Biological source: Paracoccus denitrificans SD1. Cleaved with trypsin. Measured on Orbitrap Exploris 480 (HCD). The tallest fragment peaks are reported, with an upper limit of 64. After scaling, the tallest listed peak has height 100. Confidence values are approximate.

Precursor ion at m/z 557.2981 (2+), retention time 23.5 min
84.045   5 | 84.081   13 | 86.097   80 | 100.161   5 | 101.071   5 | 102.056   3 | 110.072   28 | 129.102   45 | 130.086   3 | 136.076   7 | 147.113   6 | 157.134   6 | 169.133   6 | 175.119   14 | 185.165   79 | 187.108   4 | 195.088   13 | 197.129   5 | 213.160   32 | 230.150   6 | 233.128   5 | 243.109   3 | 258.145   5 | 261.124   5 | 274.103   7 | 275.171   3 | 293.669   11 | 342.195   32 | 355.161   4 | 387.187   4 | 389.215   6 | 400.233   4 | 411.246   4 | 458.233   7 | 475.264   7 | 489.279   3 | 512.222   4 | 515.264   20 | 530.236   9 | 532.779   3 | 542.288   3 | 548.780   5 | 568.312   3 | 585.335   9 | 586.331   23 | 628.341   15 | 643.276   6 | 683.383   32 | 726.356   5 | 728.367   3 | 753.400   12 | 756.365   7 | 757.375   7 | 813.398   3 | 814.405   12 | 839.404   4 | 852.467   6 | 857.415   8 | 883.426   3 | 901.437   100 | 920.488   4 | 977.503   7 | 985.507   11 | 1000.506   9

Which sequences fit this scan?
{"IVSGEIGPGER": 0.99}

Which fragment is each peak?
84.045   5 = imm(E-H2O) | 84.081   13 = n/a | 86.097   80 = imm(L/I) | 100.161   5 = n/a | 101.071   5 = n/a | 102.056   3 = imm(E) | 110.072   28 = n/a | 129.102   45 = n/a | 130.086   3 = n/a | 136.076   7 = n/a | 147.113   6 = n/a | 157.134   6 = n/a | 169.133   6 = n/a | 175.119   14 = y1 | 185.165   79 = a2 | 187.108   4 = int. VS | 195.088   13 = n/a | 197.129   5 = n/a | 213.160   32 = b2 | 230.150   6 = n/a | 233.128   5 = n/a | 243.109   3 = n/a | 258.145   5 = n/a | 261.124   5 = n/a | 274.103   7 = int. SGE | 275.171   3 = n/a | 293.669   11 = n/a | 342.195   32 = n/a | 355.161   4 = n/a | 387.187   4 = int. SGEI | 389.215   6 = n/a | 400.233   4 = n/a | 411.246   4 = n/a | 458.233   7 = y4 | 475.264   7 = n/a | 489.279   3 = n/a | 512.222   4 = n/a | 515.264   20 = n/a | 530.236   9 = n/a | 532.779   3 = n/a | 542.288   3 = n/a | 548.780   5 = prec-NH3^2 | 568.312   3 = n/a | 585.335   9 = n/a | 586.331   23 = n/a | 628.341   15 = y6 | 643.276   6 = n/a | 683.383   32 = n/a | 726.356   5 = n/a | 728.367   3 = n/a | 753.400   12 = n/a | 756.365   7 = n/a | 757.375   7 = n/a | 813.398   3 = n/a | 814.405   12 = y8 | 839.404   4 = n/a | 852.467   6 = n/a | 857.415   8 = n/a | 883.426   3 = y9-H2O | 901.437   100 = y9 | 920.488   4 = n/a | 977.503   7 = n/a | 985.507   11 = n/a | 1000.506   9 = y10

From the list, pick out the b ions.
b2.

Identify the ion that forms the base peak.
The peak at m/z 901.437 belongs to y9, i.e. the last 9 residues (SGEIGPGER), charge 1+.